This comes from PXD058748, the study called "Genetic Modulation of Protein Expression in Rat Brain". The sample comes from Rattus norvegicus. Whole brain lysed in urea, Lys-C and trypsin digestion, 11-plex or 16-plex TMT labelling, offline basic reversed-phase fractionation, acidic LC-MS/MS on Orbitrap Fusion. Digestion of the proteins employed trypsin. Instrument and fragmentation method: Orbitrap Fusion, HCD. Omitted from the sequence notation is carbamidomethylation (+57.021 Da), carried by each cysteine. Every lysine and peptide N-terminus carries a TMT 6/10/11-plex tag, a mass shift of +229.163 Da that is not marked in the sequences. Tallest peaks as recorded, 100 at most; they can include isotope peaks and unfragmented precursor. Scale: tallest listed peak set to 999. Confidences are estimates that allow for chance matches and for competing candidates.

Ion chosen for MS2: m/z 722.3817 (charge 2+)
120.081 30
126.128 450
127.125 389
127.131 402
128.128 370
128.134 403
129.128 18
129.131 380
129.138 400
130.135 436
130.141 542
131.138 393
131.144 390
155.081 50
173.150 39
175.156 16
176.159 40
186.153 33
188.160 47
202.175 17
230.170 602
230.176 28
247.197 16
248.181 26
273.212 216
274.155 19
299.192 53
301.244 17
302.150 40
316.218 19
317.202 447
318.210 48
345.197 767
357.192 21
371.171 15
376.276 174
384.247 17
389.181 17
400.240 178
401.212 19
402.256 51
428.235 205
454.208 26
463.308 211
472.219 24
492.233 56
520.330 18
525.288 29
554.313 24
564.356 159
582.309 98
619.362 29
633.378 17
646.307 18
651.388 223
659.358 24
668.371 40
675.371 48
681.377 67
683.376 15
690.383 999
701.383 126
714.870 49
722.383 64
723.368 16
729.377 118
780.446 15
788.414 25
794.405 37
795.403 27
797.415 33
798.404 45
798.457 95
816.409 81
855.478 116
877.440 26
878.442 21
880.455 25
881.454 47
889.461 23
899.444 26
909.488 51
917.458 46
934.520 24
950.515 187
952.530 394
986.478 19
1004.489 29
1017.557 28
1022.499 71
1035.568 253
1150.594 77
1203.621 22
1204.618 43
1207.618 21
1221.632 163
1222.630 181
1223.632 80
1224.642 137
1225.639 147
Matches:
* DM[+15.9949]PGFSTSK: 99%
Mods: oxidation on M2
Formula: C57[13C]8H104N12[15N]2O20S
Calculated monoisotopic mass: 1442.7481 Da
Explained intensity: 76%
Bonds covered: 8 of 8
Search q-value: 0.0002
Source protein: Isovaleryl-CoA dehydrogenase, mitochondrial (Ivd, P12007)
Position in protein: 231-239
Species: Rattus norvegicus
Neutral mass: 1442.749 Da
Fragment annotation:
120.081	imm(F)
126.128	tag reporter
127.125	tag reporter
127.131	tag reporter
128.128	tag reporter
128.134	tag reporter
129.128	tag reporter
129.131	tag reporter
129.138	tag reporter
130.135	tag reporter
130.141	tag reporter
131.138	tag reporter
131.144	tag reporter
230.170	tag ion
302.150	internal-PGF
317.202	a1
345.197	b1
376.276	y1
389.181	internal-PGFS
428.235	b2-CH4SO
463.308	y2
492.233	b2
525.288	b3-CH4SO
564.356	y3
582.309	b4-CH4SO
633.378	y4-H2O
646.307	b4
651.388	y4
690.383	p-CH4SO++
722.383	p++
729.377	b5-CH4SO
780.446	y5-H2O
798.457	y5
816.409	b6-CH4SO
855.478	y6
917.458	b7-CH4SO
934.520	y7-H2O
952.530	y7
1004.489	b8-CH4SO
1035.568	y8-CH4SO